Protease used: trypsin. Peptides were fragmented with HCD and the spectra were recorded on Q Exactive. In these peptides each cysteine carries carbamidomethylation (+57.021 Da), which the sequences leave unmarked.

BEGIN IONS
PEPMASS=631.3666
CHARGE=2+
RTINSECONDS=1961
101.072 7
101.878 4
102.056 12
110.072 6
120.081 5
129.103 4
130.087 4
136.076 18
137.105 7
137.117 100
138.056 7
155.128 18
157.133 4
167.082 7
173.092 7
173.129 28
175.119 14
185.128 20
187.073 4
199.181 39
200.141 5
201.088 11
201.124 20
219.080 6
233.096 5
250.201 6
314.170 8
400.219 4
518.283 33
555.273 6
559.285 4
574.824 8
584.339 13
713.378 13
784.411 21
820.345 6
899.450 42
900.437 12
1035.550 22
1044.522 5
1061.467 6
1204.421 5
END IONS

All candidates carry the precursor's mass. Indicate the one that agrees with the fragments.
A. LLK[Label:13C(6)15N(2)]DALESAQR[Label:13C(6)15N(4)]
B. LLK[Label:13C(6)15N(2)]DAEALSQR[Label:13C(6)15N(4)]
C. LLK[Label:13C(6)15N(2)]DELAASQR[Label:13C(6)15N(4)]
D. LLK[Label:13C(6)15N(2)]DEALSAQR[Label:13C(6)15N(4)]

B
Count the b and y ions that match: 7 for A, 9 for B, 7 for C and 7 for D.

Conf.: 99%
Ions assigned: 101.072: Imm-Q, 102.056: Imm-E, 185.128: y1, 199.181: a2, 314.170: EAL internal, 400.219: y3, 518.283: y9(2+), 574.824: y10(2+), 584.339: y5, 713.378: y6, 784.411: y7, 899.450: y8, 1035.550: y9